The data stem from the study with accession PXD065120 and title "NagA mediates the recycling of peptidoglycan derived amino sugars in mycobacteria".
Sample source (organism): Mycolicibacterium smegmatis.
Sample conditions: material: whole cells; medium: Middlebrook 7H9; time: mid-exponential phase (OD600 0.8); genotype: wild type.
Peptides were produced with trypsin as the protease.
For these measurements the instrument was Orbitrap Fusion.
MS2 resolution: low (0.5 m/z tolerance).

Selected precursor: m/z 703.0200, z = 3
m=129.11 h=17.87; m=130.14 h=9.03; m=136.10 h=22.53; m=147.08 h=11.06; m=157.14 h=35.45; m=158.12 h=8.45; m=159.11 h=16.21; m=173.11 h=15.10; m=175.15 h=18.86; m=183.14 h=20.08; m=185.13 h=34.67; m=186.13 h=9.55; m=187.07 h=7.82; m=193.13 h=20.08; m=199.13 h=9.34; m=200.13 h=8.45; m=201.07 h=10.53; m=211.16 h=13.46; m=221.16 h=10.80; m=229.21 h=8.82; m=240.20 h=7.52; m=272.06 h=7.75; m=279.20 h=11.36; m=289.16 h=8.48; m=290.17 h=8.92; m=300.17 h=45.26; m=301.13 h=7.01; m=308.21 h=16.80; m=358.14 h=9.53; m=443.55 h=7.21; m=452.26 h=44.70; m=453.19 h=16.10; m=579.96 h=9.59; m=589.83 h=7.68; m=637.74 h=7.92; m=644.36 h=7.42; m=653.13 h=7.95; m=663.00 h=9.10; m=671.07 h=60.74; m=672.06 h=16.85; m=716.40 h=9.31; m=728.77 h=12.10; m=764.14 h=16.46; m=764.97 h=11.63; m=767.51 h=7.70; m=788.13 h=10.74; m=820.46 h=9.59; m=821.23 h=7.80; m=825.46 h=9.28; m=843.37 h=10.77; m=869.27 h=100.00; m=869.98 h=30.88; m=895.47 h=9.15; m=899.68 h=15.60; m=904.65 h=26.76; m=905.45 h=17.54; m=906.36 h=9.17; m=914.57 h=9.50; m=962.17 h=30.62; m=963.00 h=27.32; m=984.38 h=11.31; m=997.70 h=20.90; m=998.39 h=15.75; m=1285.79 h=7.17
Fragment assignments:
175.15 → y1
452.26 → y4
843.37 → y7
671.07 → y11(2+)
728.77 → y12(2+)
764.14 → y13(2+)
820.46 → y14(2+)
869.27 → y15(2+)
579.96 → y15(3+)
904.65 → y16(2+)
962.17 → y17(2+)
997.70 → y18(2+)
185.13 → b2
300.17 → b3
767.51 → b8
825.46 → y7-H2O
895.47 → y16-H2O(2+)
272.06 → a3
157.14 → a2 or y1-H2O
136.10 → immonium Y
453.19 → y4+i
Possible sequences:
1. LADAPIADLRLDFEDGYGR: 0.98
Modified residues: none
Formula: C93H143N25O31
Calculated monoisotopic mass: 2106.0382 Da
Precursor error: -0.0 ppm
Bond coverage: 11 of 18
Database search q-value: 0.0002
Observed mass: 2106.038 Da